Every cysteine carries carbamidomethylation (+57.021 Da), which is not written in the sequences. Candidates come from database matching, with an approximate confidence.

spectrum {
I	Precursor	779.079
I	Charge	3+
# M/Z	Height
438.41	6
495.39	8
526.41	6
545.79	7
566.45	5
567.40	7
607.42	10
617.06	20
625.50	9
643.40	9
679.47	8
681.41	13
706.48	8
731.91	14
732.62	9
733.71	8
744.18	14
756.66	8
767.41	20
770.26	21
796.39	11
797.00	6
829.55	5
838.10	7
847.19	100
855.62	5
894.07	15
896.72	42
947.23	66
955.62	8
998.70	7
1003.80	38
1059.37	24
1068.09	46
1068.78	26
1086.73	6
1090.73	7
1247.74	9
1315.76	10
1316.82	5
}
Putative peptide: TVELTVTETEPGIK[+8.0142]GDTATGATK[+8.0142]
Confidence in the match: 0.99
Competing matches: nothing close
Mods: a heavy SILAC label on K14 and a heavy SILAC label on K23
Elemental formula: C86[13C]12H167N21[15N]4O39
Calculated mass: 2334.2137 Da
Share of listed intensity explained: 62%
Bonds covered: 10 of 22
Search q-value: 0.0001
Precursor neutral mass: 2334.215 Da
Fragment assignments: 526.41 = b5-18, 617.06 = y13^2, 625.50 = b6-18, 643.40 = b6, 681.41 = y14^2, 731.91 = y15^2, 744.18 = b7, 796.39 = y16^2, 829.55 = y9, 838.10 = y17-18^2, 847.19 = y17^2, 855.62 = b8-18, 896.72 = y18^2, 947.23 = y19^2, 1003.80 = y20^2, 1068.09 = y21^2

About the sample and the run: The sample derives from Staphylococcus aureus subsp. aureus str. Newman. Protease: trypsin. Fragment m/z values are accurate only to about 0.5.